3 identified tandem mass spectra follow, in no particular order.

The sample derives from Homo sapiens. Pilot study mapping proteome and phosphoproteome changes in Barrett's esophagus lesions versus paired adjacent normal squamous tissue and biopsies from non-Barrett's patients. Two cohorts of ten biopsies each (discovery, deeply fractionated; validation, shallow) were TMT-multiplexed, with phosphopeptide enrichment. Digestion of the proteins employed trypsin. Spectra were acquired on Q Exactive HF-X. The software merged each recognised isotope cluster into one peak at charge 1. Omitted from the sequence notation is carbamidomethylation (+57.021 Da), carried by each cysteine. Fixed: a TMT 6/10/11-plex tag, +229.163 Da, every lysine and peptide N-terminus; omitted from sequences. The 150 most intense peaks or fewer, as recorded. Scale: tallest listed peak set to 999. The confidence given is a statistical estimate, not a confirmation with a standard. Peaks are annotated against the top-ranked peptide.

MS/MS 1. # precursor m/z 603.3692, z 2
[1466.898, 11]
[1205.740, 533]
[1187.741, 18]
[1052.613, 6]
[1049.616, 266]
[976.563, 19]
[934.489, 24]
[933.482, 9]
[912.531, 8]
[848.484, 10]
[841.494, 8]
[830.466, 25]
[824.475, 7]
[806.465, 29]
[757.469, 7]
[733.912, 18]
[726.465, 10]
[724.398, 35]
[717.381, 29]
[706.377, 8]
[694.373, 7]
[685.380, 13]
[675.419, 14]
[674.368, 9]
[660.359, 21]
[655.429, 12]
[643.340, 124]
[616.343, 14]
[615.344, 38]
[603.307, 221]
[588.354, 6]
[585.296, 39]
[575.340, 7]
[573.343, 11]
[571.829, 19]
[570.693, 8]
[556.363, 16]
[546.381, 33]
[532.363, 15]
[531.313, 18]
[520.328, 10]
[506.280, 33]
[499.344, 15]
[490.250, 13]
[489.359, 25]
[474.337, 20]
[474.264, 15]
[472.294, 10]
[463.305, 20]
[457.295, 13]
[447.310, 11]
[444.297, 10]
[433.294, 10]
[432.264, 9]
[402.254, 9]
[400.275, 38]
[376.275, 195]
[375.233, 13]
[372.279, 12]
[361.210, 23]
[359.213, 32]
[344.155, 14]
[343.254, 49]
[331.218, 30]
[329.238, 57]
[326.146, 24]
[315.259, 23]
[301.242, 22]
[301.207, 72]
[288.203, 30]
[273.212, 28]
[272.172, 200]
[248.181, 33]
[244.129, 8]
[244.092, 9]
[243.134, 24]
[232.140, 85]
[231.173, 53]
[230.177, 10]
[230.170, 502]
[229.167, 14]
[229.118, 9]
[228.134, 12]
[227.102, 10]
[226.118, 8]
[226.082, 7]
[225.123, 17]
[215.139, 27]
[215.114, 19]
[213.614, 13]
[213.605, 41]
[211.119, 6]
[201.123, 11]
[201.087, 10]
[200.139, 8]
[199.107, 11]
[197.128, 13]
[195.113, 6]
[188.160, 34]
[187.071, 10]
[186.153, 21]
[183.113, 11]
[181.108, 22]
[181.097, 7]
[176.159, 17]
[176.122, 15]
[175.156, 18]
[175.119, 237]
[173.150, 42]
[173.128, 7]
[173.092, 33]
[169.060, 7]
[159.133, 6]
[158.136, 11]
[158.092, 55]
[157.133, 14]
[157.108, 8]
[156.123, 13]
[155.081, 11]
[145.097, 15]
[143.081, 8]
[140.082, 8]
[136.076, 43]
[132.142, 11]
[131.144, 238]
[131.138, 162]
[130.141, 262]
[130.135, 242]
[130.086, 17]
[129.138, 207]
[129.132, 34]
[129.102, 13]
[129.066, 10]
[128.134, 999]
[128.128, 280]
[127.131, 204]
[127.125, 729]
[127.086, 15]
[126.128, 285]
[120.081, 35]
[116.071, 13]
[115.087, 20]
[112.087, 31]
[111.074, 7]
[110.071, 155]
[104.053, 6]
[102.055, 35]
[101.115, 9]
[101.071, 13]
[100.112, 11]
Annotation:
tag reporter 128.13
tag reporter 127.13
precursor 1205.74
whole tag 230.17
tag reporter 126.13
tag reporter 128.13
tag reporter 130.14
tag reporter 130.14
tag reporter 131.14
tag reporter 129.14
tag reporter 127.13
y1 376.28
tag reporter 131.14
b1 301.21
whole tag 13C 231.17
b2 400.28
imm E 102.06
tag reporter 129.13
y3 546.38
y5 806.47
b5 717.38
a1 273.21
y2 489.36
b6 830.47
b4 660.36
b3 531.31
y4 675.42
a2 372.28
tag reporter 13C 132.14
imm M 104.05
Suggested sequence: AVMEGIK
Reliability: 90%
Monoisotopic mass: 1204.7255 Da
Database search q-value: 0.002
Species: Homo sapiens

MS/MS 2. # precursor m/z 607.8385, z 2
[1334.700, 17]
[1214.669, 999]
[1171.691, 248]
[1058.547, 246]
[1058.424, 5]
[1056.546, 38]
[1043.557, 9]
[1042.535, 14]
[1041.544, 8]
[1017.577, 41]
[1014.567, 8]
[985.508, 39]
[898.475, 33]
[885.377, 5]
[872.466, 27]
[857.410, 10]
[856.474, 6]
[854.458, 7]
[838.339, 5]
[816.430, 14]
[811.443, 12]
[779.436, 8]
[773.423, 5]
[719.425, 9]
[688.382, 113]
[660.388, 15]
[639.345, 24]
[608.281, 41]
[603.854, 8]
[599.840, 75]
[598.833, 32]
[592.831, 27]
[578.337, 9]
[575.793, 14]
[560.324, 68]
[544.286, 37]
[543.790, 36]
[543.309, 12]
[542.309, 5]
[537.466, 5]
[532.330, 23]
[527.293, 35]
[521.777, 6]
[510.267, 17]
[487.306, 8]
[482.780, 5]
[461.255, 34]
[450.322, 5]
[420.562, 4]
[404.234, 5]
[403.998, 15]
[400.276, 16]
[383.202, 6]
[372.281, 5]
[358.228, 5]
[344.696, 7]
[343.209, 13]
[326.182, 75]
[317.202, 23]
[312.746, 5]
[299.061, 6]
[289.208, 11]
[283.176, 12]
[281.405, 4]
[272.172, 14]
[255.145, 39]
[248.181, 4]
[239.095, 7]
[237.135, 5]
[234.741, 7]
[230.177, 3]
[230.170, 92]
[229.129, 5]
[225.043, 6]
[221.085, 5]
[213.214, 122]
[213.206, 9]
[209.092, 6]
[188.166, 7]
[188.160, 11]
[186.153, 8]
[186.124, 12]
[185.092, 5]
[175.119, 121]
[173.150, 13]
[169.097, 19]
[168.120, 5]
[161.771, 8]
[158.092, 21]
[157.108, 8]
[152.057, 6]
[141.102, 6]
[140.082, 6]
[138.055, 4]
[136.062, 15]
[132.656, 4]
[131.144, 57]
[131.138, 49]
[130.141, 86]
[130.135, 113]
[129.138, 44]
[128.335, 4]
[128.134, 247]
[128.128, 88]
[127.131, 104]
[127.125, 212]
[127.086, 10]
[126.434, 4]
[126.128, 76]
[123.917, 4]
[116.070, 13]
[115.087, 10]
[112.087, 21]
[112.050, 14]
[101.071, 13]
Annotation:
precursor 1214.67
tag reporter 128.13
tag reporter 127.13
y1 175.12
b5 688.38
tag reporter 130.14
tag reporter 127.13
whole tag 230.17
tag reporter 128.13
tag reporter 130.14
tag reporter 126.13
y3-NH3 326.18
b4 560.32
tag reporter 131.14
tag reporter 131.14
tag reporter 129.14
y5-H2O^2 255.15
y5 527.29
b3 461.26
y9 898.48
precursor-H2O^2 598.83
b7 872.47
b1 317.20
a4 532.33
imm R-NH3 112.09
y1-NH3 158.09
y5-NH3 510.27
a5 660.39
y3 343.21
imm Q 101.07
y8 811.44
a1 289.21
y1-H2O 157.11
b7-H2O 854.46
y2-NH3 229.13
b4-H2O 542.31
b2 404.23
Suggested sequence: SSGVQPSPAR
Reliability: 98%
Monoisotopic mass: 1213.6618 Da
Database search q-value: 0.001
Species: Homo sapiens

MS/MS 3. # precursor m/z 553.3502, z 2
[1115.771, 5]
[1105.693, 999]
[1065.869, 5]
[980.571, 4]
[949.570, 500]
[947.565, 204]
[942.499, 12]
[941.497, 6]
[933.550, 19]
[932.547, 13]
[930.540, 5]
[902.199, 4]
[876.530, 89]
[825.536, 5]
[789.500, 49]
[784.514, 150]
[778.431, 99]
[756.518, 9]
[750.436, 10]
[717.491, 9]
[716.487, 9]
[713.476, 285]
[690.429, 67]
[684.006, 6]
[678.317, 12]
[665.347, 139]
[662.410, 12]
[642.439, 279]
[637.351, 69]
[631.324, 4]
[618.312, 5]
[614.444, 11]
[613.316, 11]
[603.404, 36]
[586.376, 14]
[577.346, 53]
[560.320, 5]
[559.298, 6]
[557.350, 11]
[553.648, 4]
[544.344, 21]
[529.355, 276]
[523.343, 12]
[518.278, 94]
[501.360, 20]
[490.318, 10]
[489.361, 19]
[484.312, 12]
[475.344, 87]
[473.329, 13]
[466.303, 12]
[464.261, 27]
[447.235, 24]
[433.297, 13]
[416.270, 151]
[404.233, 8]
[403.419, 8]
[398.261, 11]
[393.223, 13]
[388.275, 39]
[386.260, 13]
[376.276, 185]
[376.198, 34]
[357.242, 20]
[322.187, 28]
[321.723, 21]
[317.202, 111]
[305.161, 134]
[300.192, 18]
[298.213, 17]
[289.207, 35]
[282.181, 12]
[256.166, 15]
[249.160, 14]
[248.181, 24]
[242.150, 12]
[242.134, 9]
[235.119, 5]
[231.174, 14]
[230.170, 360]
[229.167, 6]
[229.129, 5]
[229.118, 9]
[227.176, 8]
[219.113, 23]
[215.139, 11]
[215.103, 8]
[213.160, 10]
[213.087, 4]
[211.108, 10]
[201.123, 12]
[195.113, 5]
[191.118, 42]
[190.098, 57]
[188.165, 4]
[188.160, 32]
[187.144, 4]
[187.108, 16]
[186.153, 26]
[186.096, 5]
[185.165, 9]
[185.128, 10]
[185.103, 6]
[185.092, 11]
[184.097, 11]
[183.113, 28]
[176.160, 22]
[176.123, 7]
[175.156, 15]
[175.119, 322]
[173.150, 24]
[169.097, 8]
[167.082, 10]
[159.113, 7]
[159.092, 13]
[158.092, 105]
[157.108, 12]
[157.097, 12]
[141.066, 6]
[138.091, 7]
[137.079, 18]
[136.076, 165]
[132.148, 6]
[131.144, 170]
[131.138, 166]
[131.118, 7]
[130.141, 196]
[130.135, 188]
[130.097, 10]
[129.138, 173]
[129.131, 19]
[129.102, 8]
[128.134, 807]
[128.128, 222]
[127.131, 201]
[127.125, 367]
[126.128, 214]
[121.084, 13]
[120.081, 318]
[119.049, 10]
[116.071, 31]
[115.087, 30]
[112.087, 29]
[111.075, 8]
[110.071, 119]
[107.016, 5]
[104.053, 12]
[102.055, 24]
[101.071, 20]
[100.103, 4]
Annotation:
precursor 1105.69
tag reporter 128.13
tag reporter 127.13
whole tag 230.17
y1 175.12
imm F 120.08
b5 713.48
b4 642.44
b3 529.36
tag reporter 128.13
tag reporter 126.13
tag reporter 127.13
tag reporter 130.14
tag reporter 130.14
tag reporter 129.14
tag reporter 131.14
tag reporter 131.14
b2 416.27
b6 784.51
y2-NH3 305.16
b1 317.20
y1-NH3 158.09
y6 690.43
y5 577.35
y7 789.50
a2 388.28
a1 289.21
y3-NH3 376.20
imm R-NH3 112.09
y2 322.19
y4 464.26
y4-NH3 447.24
precursor-H2O^2 544.34
a3 501.36
tag reporter 129.13
internal LLA 298.21
internal LAA 256.17
whole tag 13C 231.17
imm F 13C 121.08
y3 393.22
y1-H2O 157.11
b2-H2O 398.26
a4 614.44
a6 756.52
y1 13C 176.12
tag reporter 13C 132.15
y5-NH3 560.32
Suggested sequence: SVLLAAFR
Reliability: 99%
Monoisotopic mass: 1104.6858 Da
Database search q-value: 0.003
Species: Homo sapiens